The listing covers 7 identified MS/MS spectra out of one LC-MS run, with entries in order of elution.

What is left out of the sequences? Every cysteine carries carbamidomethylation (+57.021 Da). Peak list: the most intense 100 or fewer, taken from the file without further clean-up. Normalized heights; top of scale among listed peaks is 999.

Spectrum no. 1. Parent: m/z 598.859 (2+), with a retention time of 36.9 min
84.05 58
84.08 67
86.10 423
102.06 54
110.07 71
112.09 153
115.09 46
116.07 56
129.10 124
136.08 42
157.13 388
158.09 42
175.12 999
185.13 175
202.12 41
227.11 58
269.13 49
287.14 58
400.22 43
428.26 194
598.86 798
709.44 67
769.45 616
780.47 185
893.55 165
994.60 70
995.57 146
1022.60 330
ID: ALSRPLAALER (99%)
Modifications: none
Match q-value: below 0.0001
Peak annotations: [(84.05, "imm(E-18)"), (86.10, "imm(L/I)"), (102.06, "imm(E)"), (112.09, "imm(R-17)"), (157.13, "a2"), (158.09, "y1-17"), (175.12, "y1"), (185.13, "b2"), (287.14, "y2-17"), (400.22, "y3-17"), (428.26, "b4"), (598.86, "prec^2"), (709.44, "b7"), (769.45, "y7"), (780.47, "b8"), (893.55, "b9"), (994.60, "a10"), (995.57, "y9-17"), (1022.60, "b10")]

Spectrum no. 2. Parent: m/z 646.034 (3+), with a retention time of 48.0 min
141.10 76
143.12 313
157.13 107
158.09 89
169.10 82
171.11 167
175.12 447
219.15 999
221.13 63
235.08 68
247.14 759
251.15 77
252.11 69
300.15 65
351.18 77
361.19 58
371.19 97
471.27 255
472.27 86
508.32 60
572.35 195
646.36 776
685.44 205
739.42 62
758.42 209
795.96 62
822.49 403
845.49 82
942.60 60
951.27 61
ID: VFVNHLAQLRPLSSAQR (90%)
Modifications: none
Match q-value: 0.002
Peak annotations: [(158.09, "y1-17"), (175.12, "y1"), (219.15, "a2"), (247.14, "b2"), (251.15, "internal HL"), (252.11, "internal NH"), (361.19, "internal FVN"), (371.19, "y7-17^2"), (758.42, "y7"), (795.96, "y14^2"), (845.49, "y15^2")]

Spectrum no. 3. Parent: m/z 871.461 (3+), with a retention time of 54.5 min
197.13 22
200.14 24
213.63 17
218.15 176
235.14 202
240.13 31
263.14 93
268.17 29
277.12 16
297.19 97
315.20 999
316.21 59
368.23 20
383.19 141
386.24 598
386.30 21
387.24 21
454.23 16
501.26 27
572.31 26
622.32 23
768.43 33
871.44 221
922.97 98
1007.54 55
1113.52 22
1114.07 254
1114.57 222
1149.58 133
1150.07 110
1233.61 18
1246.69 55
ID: YVFEEFAARPRPAAPAAPVADAPAK (90%)
Modifications: none
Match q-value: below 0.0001
Peak annotations: [(197.13, "internal PV"), (200.14, "y2-18"), (218.15, "y2"), (235.14, "a2"), (240.13, "internal PAA"), (263.14, "b2"), (268.17, "internal APV"), (277.12, "internal FE"), (297.19, "y3-18"), (315.20, "y3"), (316.21, "y3 isotope"), (368.23, "y4-18"), (383.19, "internal PVAD"), (386.24, "y4"), (387.24, "y4 isotope"), (454.23, "internal PVADA"), (501.26, "y5"), (572.31, "y6"), (768.43, "y8"), (922.97, "b17^2"), (1007.54, "y11"), (1113.52, "b9"), (1114.07, "b21^2"), (1114.57, "b21^2 isotope"), (1149.58, "b22^2"), (1150.07, "b22^2 isotope"), (1233.61, "b24^2"), (1246.69, "y14")]

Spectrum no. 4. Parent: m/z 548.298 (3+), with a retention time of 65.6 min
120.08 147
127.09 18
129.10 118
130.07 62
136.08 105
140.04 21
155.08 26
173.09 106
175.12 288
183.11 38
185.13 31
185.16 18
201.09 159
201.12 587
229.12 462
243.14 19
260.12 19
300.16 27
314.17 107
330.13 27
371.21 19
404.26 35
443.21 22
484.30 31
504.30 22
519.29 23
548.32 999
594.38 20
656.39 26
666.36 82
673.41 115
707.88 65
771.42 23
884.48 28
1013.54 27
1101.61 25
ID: VEAELAELDTALGRR (90%)
Modifications: none
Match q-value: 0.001
Peak annotations: [(155.08, "internal TA-18"), (173.09, "internal TA"), (175.12, "y1"), (185.13, "internal LA"), (201.12, "a2"), (229.12, "b2"), (243.14, "internal EL"), (300.16, "b3"), (314.17, "internal AEL"), (330.13, "internal EAE"), (371.21, "y3-17"), (443.21, "internal EAEL"), (484.30, "y4-17"), (656.39, "y6-17"), (673.41, "y6"), (707.88, "y13^2"), (771.42, "y7-17"), (1013.54, "y9-17"), (1101.61, "y10")]

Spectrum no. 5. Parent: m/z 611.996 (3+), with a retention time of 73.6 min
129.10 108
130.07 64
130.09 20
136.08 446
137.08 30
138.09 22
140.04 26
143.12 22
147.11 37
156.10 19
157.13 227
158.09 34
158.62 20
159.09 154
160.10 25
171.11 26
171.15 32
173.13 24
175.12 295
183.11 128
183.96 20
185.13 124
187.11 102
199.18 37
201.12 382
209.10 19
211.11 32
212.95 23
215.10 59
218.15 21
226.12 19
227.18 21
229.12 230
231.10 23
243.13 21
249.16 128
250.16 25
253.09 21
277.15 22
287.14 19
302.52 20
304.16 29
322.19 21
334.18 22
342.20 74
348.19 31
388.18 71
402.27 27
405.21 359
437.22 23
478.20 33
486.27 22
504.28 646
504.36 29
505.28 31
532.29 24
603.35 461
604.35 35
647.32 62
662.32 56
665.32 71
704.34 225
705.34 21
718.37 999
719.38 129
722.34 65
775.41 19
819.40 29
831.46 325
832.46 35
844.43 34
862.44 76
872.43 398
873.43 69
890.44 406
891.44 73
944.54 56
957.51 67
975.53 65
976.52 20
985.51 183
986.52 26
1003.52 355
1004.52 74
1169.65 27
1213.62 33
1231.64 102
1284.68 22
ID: EVLAHDGPALLDVVTER (99%)
Modifications: none
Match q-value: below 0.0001
Peak annotations: [(157.13, "internal LA-28"), (158.09, "y1-17"), (175.12, "y1"), (185.13, "internal LA"), (187.11, "internal DV-28"), (199.18, "internal LL-28"), (201.12, "a2"), (209.10, "internal AH"), (211.11, "b2-18"), (215.10, "internal DV"), (226.12, "internal GPA"), (227.18, "internal LL"), (229.12, "b2"), (231.10, "internal TE"), (253.09, "internal HD"), (287.14, "y2-17"), (304.16, "y2"), (322.19, "internal LAH"), (342.20, "b3"), (388.18, "y3-17"), (405.21, "y3"), (437.22, "internal LAHD"), (486.27, "y4-18"), (504.28, "y4"), (505.28, "y4 isotope"), (532.29, "b5-18"), (603.35, "y5"), (604.35, "y5 isotope"), (647.32, "b6-18"), (665.32, "b6"), (704.34, "b7-18"), (705.34, "b7-18 isotope"), (718.37, "y6"), (719.38, "y6 isotope"), (722.34, "b7"), (819.40, "b8"), (831.46, "y7"), (832.46, "y7 isotope"), (862.44, "a9"), (872.43, "b9-18"), (873.43, "b9-18 isotope"), (890.44, "b9"), (891.44, "b9 isotope"), (944.54, "y8"), (975.53, "a10"), (985.51, "b10-18"), (986.52, "b10-18 isotope"), (1003.52, "b10"), (1004.52, "b10 isotope"), (1169.65, "y11"), (1213.62, "b12-18"), (1231.64, "b12"), (1284.68, "y12")]

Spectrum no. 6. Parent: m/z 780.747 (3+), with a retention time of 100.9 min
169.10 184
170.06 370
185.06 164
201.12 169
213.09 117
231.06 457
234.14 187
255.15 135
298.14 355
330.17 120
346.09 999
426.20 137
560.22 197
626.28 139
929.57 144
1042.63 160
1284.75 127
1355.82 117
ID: DDDLTPAEQAEILDLAIELKK (90%)
Modifications: none
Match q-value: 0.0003
Peak annotations: [(169.10, "internal PA"), (231.06, "b2"), (298.14, "internal PAE"), (330.17, "internal DLT"), (346.09, "b3"), (426.20, "internal PAEQ"), (560.22, "b5"), (626.28, "internal PAEQAE"), (929.57, "y8"), (1355.82, "y12")]

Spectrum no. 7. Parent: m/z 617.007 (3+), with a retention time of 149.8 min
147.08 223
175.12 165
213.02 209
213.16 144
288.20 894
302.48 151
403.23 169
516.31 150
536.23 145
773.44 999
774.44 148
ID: SSFDVILNTVSAVIDLR (90%)
Modifications: none
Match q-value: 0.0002
Peak annotations: [(147.08, "a2"), (175.12, "y1"), (213.16, "internal VI"), (288.20, "y2"), (403.23, "y3"), (516.31, "y4"), (536.23, "b5"), (773.44, "y7")]

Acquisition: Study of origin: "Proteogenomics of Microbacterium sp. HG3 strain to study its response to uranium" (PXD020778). Organism: Microbacterium sp. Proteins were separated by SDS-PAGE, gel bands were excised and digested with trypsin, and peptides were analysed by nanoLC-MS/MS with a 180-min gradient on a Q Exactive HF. Conditions of this sample: strain: HG3. Protease: trypsin. MS used: Q Exactive HF.